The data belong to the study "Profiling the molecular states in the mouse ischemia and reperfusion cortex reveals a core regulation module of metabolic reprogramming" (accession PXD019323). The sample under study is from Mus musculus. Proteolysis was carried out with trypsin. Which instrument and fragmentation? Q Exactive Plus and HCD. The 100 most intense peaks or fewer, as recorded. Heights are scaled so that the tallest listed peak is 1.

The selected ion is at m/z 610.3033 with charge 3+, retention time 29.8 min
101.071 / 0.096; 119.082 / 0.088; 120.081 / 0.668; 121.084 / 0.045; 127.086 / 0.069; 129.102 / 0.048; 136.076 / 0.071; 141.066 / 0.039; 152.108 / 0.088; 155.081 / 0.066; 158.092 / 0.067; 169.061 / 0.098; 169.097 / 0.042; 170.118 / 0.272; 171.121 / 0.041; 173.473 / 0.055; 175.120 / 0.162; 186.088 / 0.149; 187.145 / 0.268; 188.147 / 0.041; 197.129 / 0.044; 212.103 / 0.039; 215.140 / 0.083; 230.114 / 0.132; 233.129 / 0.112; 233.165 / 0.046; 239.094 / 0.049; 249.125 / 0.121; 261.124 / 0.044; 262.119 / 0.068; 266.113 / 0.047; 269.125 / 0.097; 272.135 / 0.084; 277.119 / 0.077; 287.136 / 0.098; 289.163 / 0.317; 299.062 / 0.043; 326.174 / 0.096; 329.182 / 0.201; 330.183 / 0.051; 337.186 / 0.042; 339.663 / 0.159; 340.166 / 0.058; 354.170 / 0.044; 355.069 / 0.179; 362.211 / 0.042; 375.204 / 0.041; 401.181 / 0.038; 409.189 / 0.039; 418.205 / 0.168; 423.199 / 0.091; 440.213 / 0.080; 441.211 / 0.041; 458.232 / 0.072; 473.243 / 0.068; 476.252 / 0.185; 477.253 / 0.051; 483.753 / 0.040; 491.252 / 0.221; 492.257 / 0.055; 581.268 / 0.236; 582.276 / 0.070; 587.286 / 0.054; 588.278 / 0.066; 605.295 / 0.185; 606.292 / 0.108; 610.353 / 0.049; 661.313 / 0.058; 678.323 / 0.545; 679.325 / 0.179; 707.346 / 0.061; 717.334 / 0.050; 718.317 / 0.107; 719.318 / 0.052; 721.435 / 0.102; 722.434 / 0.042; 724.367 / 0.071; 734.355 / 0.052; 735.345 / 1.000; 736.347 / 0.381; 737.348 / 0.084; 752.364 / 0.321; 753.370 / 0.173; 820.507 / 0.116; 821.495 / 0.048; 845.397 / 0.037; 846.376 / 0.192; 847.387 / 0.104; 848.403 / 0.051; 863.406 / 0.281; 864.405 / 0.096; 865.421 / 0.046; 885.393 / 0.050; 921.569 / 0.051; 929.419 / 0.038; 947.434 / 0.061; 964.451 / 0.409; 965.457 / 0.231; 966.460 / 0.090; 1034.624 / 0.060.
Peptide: FEK[+86.0368]NFITQGPYENR (fairly confident, 90%)
Mods: hydroxyisobutyrylation on K3; Calculated mass: 1827.8792 Da; Share of listed intensity explained: 79%; Bonds covered: 12 of 13; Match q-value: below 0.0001; Measured neutral mass: 1827.888 Da; Stretches of unproven order: F1-E2
Ion assignments:
101.071	immonium Q
120.081	immonium F
121.084	immonium F isotope
127.086	internal-GP-CO
136.076	immonium Y
155.081	internal-GP
158.092	y1-NH3
175.120	y1
186.088	internal-QG
187.145	internal-IT-CO
188.147	internal-IT-CO isotope
197.129	internal-IT-H2O
212.103	internal-TQ-H2O
215.140	internal-IT
230.114	internal-TQ
233.129	internal-PY-CO
249.125	a2
261.124	internal-PY
262.119	internal-NF
269.125	internal-TQG-H2O
272.135	y2-NH3
277.119	b2
287.136	internal-TQG
289.163	y2
329.182	internal-K[+86.0368]N
330.183	internal-K[+86.0368]N isotope
339.663	y5²⁺
340.166	y5²⁺ isotope
362.211	internal-FIT
375.204	internal-NFI
401.181	y3-NH3
418.205	y3
423.199	y7-H2O²⁺
473.243	b3-H2O
476.252	internal-K[+86.0368]NF
477.253	internal-K[+86.0368]NF isotope
483.753	b7²⁺
491.252	b3
492.257	b3 isotope
581.268	y4
582.276	y4 isotope
587.286	b4-H2O
605.295	b4
661.313	y11-NH3²⁺
678.323	y5
679.325	y5 isotope
717.334	y6-H2O
718.317	y6-NH3
719.318	y6-NH3 isotope
724.367	a5
734.355	b5-H2O
735.345	y6
736.347	y6 isotope
737.348	y6 2nd isotope
752.364	b5
753.370	b5 isotope
845.397	y7-H2O
846.376	y7-NH3
847.387	y7-NH3 isotope
863.406	y7
864.405	y7 isotope
964.451	y8
965.457	y8 isotope
966.460	y8 2nd isotope